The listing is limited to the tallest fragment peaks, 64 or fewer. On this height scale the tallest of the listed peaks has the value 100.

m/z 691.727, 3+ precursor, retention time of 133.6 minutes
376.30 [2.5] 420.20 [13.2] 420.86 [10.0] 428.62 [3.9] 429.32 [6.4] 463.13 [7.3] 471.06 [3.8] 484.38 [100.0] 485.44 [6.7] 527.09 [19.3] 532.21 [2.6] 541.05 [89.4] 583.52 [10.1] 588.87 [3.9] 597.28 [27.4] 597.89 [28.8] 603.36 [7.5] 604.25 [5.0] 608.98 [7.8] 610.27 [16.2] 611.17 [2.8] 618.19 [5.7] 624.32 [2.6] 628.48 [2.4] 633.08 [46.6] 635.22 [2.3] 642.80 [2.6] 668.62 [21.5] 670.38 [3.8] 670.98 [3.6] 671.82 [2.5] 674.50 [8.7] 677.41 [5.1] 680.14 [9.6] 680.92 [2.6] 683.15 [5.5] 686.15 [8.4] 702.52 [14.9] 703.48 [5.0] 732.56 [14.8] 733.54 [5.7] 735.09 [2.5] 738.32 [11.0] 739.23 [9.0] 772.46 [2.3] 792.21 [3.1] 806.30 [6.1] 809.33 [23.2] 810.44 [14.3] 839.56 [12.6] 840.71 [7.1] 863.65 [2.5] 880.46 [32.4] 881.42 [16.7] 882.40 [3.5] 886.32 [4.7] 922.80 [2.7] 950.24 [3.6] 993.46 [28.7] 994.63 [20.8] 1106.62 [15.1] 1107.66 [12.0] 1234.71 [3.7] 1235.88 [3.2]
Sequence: [+229.1629]-LLFVHQIIAAQFC[+57.0215]QR
ID confidence: near certain, 99%
Mods: a TMT 6/10/11-plex tag on the N-terminus and carbamidomethylation on C13
Bond coverage: 11 of 14
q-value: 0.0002
Protein: Succinate-semialdehyde dehydrogenase, mitochondrial (PAPYR_4398, A0ABQ8UMG2)
Residues: 341-355
Measured neutral mass: 2072.159 Da
Stretches of unproven order: L1-F3, C13-Q14
Annotated peaks:
* 484.38 = b6++
* 541.05 = b7++
* 633.08 = b9++
* 880.46 = y7+
* 993.46 = y8+
* 597.28 = b8++
* 809.33 = y6+
* 668.62 = b10++
* 994.63 = y8+ isotope
* 881.42 = y7+ isotope
* 610.27 = y4+
* 1106.62 = y9+
* 702.52 = b4+
* 732.56 = b11++
* 810.44 = y6+ isotope
* 420.20 = b5++
* 839.56 = b5+
* 1107.66 = y9+ isotope
* 738.32 = y5+
* 674.50 = a4+
* 603.36 = b3+
* 463.13 = y3+
* 840.71 = b5+ isotope
* 703.48 = b4+ isotope
* 1234.71 = y10+
* 950.24 = b14++
* 1235.88 = y10+ isotope
* 611.17 = y4+ isotope

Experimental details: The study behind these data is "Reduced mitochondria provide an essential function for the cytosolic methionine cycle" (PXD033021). The sample material stems from Paratrimastix pyriformis. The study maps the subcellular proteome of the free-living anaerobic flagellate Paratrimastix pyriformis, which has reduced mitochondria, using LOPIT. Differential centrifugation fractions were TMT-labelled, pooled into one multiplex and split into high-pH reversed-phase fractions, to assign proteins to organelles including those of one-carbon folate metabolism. Sample conditions: material: cells; tmt channels: differential centrifugation subcellular fractions (LOPIT). Digestion: trypsin. These are CID spectra acquired on Orbitrap Fusion. Fragment tolerance: 0.5 m/z.